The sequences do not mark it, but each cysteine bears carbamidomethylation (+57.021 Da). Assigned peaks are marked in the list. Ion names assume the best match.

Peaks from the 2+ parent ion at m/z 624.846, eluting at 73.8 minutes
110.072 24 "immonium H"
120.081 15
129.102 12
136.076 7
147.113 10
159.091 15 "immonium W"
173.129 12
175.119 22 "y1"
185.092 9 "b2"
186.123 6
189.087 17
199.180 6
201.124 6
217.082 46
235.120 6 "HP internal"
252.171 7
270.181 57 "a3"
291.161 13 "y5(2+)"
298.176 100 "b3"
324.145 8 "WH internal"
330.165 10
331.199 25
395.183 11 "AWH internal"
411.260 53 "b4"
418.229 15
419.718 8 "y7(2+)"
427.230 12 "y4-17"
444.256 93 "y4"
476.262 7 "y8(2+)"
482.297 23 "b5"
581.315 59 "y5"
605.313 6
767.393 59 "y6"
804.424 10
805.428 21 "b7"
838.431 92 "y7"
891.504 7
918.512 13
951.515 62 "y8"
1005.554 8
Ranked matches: {"[Formyl]-VGIIAWHPTAR": 0.90}
Modified residues: formylation on the N-terminus; Elemental formula: C58H89N17O14; Calculated monoisotopic mass: 1247.6775 Da; Share of listed intensity explained: 76%; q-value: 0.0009; Source protein: Coronin-1B (CORO1B, Q9BR76); Species: Homo sapiens; Measured neutral mass: 1247.677 Da

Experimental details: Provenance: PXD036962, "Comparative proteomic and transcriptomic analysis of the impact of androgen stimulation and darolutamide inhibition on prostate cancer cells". The origin of the sample is Homo sapiens. Sample details: strain: VCaP; material: prostate cancer cell line. The proteins had been digested by trypsin. Fragment spectra were generated by HCD and measured on Q Exactive Plus.